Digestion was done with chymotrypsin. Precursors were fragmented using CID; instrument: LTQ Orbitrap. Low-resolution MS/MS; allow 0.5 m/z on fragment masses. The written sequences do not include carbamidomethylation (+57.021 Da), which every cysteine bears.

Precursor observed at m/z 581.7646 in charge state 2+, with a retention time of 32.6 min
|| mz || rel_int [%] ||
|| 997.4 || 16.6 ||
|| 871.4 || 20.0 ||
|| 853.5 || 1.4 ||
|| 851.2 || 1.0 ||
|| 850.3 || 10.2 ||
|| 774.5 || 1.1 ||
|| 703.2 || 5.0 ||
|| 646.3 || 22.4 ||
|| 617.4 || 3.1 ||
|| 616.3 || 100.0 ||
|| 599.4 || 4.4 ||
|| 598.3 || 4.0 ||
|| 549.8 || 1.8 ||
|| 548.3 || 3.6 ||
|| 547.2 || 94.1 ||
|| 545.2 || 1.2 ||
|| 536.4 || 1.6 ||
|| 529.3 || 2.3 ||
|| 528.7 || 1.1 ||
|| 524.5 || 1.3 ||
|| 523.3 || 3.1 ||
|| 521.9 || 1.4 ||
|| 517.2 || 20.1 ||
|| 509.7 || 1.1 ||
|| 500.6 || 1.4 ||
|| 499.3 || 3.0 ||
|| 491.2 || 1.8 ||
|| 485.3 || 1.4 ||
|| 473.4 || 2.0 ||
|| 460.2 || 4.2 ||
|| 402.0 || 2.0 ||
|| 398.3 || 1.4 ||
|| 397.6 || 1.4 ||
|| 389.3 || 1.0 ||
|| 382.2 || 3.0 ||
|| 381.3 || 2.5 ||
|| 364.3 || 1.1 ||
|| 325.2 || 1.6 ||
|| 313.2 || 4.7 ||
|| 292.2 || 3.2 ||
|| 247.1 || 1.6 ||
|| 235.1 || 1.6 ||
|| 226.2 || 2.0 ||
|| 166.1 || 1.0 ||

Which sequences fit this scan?
SGFPQVSM(ox)FF (prob. 99%)

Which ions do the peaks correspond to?
m/z 292.2: b3+
m/z 313.2: y2+
m/z 460.2: y3+
m/z 499.3: b5-H2O+
m/z 517.2: b5+
m/z 547.2: y4+
m/z 548.3: y4+ iso1
m/z 598.3: b6-H2O+
m/z 599.4: b6-NH3+
m/z 616.3: b6+
m/z 617.4: b6+ iso1
m/z 646.3: y5+
m/z 703.2: b7+
m/z 850.3: b8+
m/z 851.2: b8+ iso1
m/z 871.4: y7+
m/z 997.4: b9+

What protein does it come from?
Histidine-rich glycoprotein (HRG, P04196), residues 510 to 519.

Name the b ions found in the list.
b3, b5, b6, b7, b8 and b9.

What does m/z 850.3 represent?
m/z 850.3, ion b8+, the first 8 residues (SGFPQVSM), charge 1+.